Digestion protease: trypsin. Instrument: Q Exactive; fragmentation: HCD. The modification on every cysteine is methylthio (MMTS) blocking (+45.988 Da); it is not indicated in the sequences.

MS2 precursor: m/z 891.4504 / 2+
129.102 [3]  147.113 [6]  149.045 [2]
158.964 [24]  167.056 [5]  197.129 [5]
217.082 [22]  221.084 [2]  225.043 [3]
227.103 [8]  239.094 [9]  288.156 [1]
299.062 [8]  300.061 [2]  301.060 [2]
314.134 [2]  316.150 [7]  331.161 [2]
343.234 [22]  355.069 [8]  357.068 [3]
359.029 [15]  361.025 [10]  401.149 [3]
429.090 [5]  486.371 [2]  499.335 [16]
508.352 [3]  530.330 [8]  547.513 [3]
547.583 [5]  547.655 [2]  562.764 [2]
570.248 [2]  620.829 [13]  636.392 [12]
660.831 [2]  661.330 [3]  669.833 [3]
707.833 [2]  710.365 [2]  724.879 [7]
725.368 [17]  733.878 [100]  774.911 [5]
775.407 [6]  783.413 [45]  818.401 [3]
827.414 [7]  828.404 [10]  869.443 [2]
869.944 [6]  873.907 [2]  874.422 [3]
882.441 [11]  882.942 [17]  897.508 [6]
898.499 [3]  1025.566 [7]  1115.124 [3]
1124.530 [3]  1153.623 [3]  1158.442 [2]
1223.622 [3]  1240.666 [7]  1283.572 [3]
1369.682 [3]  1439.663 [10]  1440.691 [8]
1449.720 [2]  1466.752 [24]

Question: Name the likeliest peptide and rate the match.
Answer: TDVPESQQNFHRPVK
P(correct): 0.99

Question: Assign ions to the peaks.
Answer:
147.113 y1
343.234 y3
499.335 y4
636.392 y5
897.508 y7
1025.566 y8
1153.623 y9
1240.666 y10
620.829 y10^2
1466.752 y12
733.878 y12^2
783.413 y13^2
217.082 b2
316.150 b3
1283.572 b11
1439.663 b12
818.401 b14^2
129.102 y1-H2O
1223.622 y10-NH3
1449.720 y12-NH3
724.879 y12-H2O^2
725.368 y12-NH3^2
288.156 a3
882.441 prec-H2O^2
882.942 prec-NH3^2
197.129 internal-VP
227.103 internal-PE
314.134 internal-PES
570.248 internal-PESQQ

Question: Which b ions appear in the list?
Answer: b2, b3, b11, b12 and b14.

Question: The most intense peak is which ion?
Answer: The identity of the m/z 733.878 peak is y12^2: the last 12 residues (PESQQNFHRPVK), charge 2+.

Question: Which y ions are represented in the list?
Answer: y1, y3, y4, y5, y7, y8, y9, y10, y12 and y13.

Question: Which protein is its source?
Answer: PHD finger protein 3 (PHF3, Q92576), residues 532 to 546.